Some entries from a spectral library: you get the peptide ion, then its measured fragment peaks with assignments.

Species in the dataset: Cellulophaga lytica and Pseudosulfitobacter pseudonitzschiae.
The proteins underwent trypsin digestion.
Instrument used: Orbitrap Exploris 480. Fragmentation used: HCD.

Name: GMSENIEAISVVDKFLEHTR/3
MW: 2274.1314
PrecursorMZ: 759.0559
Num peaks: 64
104.053 44 imm. M
113.071 603
129.102 54
161.074 476 a2
175.120 61 y1
189.070 246 b2
189.088 90 internal SE-CO
199.071 57 internal SE-H2O
200.140 95 internal NI-CO
201.088 48 internal EA
217.082 182 internal SE
228.134 65 internal NI
258.090 96 b3-H2O
276.101 137 b3
276.165 47 y2
313.115 47 internal SEN-H2O
314.172 68 internal IEA
331.125 198 internal SEN
357.177 56 internal ENI
383.192 47
387.133 91 b4-H2O
413.226 124 y3
416.216 50
428.214 85 internal NIEA
444.208 52 internal SENI
456.156 42
465.762 46 y7++
482.261 50
484.147 83
502.161 142 b5-NH3
519.190 44 b5
523.277 44 y8++
539.251 54
542.269 112 y4
572.810 64 y9++
615.245 61 b6-NH3
622.345 65 y10++
632.270 53 b6
644.288 59
655.353 150 y5
656.348 41
665.859 297 y11++
722.402 197 y12++
802.422 225 y6
813.437 173 y14-H2O++
822.442 999 y14++
827.437 46
878.986 367 y15++
883.980 43
927.498 76 y16-NH3++
930.518 232 y7
936.007 446 y16++
992.023 62 y17-NH3++
1000.529 152 y17++
1025.063 46
1035.537 90 y18-NH3++
1044.048 534 y18++
1132.648 60
1144.611 281 y9
1243.685 87 y10
1330.713 335 y11
1443.797 89 y12
1514.823 47 y13
1643.866 51 y14
Chance of being right: 99%

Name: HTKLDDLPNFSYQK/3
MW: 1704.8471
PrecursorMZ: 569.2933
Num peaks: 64
110.071 226 imm. H
120.081 533 imm. F
129.102 567 y1-H2O
130.086 100 y1-NH3
136.076 288 imm. Y
147.113 154 y1
157.098 129
184.108 92 b3++
185.093 83
189.123 270
212.103 522
237.125 102
239.115 87 b2
249.124 295
277.118 158
299.139 114
355.676 143 b6++
389.213 135
398.222 319
412.219 101 b7++
433.705 103 y7-NH3++
438.238 82 y3
442.219 365 y7++
446.751 82
510.777 95
525.265 163 y4
546.297 189
547.316 96
551.302 104
587.815 238
588.315 264
595.320 130 b5
596.820 530
597.321 563
624.313 123
664.331 91
670.894 92
672.338 206 y5
672.839 316
688.365 186
692.338 137 b6-H2O
693.356 153
693.862 164
702.368 752
702.869 999
705.355 83
707.847 82
710.349 230 b6
714.360 189
716.354 401 b12++
745.419 188
748.395 142
750.411 101
758.914 166
759.413 321
786.379 280 y6
805.427 97 b7-H2O
813.414 94
819.430 156
823.433 254 b7
861.426 220
883.435 617 y7
1092.583 91
1192.641 223
Chance of being right: 99%